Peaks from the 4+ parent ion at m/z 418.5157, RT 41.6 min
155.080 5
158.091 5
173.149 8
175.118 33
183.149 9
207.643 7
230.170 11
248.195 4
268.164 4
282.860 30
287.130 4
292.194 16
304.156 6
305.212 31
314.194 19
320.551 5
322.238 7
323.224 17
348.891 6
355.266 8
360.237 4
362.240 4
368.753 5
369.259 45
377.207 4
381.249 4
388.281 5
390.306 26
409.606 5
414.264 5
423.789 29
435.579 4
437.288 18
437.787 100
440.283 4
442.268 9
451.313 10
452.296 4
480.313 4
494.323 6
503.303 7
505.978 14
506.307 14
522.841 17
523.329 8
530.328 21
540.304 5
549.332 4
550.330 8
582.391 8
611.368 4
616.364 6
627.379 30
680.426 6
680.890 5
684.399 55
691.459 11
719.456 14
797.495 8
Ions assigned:
* 175.12 = y1
* 304.16 = y2
* 530.33 = y4
* 627.38 = y5
* 314.19 = y5 2+
* 684.40 = y6
* 369.26 = b1 2+
* 437.79 = b2 2+
* 292.19 = b2 3+
* 494.32 = b3 2+
* 522.84 = b4 2+
* 348.89 = b4 3+
* 381.25 = b5 3+
* 158.09 = y1-NH3
* 287.13 = y2-NH3
* 414.26 = p-NH3 4+
* 155.08 = internal GP
* 268.16 = internal IGP
* 305.21 = intact tag
Best match: (+304.21)-K(+304.21)HIGPLLER
How sure: almost certain
Monoisotopic mass: 1670.0489 Da
Matched intensity: 53%
Bonds covered: 7 of 8
From protein: Dynein axonemal assembly factor 5 (DNAAF5, Q86Y56)
Taxon: Homo sapiens
Observed mass: 1670.034 Da
Stretches of unproven order: none

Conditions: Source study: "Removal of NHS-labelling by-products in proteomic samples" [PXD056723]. Species in the dataset: Homo sapiens and Bos taurus. Sample conditions: strain: Expi293; material: cell line tryptic peptides; treatment: Tris quench. The protein sample was treated with trypsin for digestion. Data were collected with HCD fragmentation on Orbitrap Ascend.